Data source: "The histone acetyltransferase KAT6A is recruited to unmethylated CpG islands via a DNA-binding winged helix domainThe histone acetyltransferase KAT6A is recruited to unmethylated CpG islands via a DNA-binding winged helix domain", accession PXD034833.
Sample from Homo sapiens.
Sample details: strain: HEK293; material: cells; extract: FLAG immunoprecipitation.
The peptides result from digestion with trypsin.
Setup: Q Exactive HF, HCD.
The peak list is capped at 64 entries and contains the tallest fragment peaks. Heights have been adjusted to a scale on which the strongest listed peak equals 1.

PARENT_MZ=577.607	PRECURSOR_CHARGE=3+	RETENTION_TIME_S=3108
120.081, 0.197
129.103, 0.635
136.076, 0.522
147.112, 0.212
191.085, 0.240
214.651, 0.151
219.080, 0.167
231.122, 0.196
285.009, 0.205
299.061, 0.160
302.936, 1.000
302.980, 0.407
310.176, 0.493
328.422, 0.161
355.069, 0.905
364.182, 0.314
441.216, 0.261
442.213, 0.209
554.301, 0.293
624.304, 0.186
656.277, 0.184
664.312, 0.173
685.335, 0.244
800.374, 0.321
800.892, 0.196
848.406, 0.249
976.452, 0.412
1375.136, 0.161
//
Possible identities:
1) MSGKHDVGAYMLMYK 0.99
Formula: C76H119N19O21S3 | Intensity explained: 52% | Bonds covered: 11 of 14 | From protein: DNA-dependent protein kinase catalytic subunit (PRKDC, P78527) | Organism: Homo sapiens | Measured neutral mass: 1729.799 Da | Stretches of unproven order: G3-K4, H5-D6, G8-A9
Assigned peaks: 147.112 is y1+, 310.176 is y2+, 441.216 is y3+, 554.301 is y4+, 685.335 is y5+, 848.406 is y6+, 976.452 is y8+, 664.312 is y11++, 800.374 is y14++, 219.080 is b2+, 656.277 is b6+, 442.213 is b9++, 129.103 is y1-H2O+, 191.085 is a2+, 136.076 is imm(Y)